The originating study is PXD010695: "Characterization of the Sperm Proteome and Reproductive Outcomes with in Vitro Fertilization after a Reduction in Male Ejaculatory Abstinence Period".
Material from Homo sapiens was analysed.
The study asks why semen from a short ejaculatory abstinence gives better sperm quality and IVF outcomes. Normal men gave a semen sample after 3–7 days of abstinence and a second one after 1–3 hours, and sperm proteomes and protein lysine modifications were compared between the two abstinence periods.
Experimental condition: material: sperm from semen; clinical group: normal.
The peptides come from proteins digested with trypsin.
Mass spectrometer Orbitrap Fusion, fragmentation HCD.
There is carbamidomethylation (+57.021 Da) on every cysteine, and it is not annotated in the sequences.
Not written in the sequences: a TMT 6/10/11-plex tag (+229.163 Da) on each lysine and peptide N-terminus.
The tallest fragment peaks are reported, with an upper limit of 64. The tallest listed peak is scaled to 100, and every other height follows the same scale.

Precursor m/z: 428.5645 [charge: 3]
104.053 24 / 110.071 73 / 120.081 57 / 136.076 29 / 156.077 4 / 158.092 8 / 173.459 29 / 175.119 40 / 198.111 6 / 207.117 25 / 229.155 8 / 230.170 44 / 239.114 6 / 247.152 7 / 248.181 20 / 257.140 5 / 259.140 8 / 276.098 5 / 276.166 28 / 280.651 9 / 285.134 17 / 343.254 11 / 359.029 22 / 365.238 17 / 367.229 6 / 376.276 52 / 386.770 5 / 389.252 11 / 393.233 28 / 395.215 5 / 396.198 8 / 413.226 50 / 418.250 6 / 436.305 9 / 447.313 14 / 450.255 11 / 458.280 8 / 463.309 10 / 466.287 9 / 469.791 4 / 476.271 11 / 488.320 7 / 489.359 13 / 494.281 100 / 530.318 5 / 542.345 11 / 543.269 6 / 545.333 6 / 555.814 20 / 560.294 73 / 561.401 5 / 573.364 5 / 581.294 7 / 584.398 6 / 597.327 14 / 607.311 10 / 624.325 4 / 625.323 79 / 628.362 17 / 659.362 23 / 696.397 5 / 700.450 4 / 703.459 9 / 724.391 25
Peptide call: YTMVFHTR (confidence 99%)
PTMs: only the fixed ones; Monoisotopic mass: 1282.6695 Da; Error: +1.7 ppm; Matched intensity: 70%; Cleavages seen: 7 of 7; Source protein: Beta-1,4-galactosyltransferase 4 (B4GALT4, O60513); Protein positions: 284-291; Protein's organism: Homo sapiens; Order not fixed by the main ion series: none
Fragment matches: immonium M at 104.053 | immonium H at 110.071 | immonium F at 120.081 | immonium Y at 136.076 | y1-NH3 at 158.092 | y1 at 175.119 | y3-H2O 2+ at 198.111 | y3 2+ at 207.117 | whole tag at 230.170 | int(HT) at 239.114 | int(FH-CO) at 257.140 | y2-NH3 at 259.140 | y2 at 276.166 | y4 2+ at 280.651 | int(FH) at 285.134 | a1 at 365.238 | b1 at 393.233 | y3-H2O at 395.215 | y3-NH3 at 396.198 | y3 at 413.226 | a2 at 466.287 | b2-H2O at 476.271 | b2 at 494.281 | y4-NH3 at 543.269 | y4 at 560.294 | a3 at 597.327 | b3-H2O at 607.311 | b3 at 625.323 | y5 at 659.362 | a4 at 696.397 | b4 at 724.391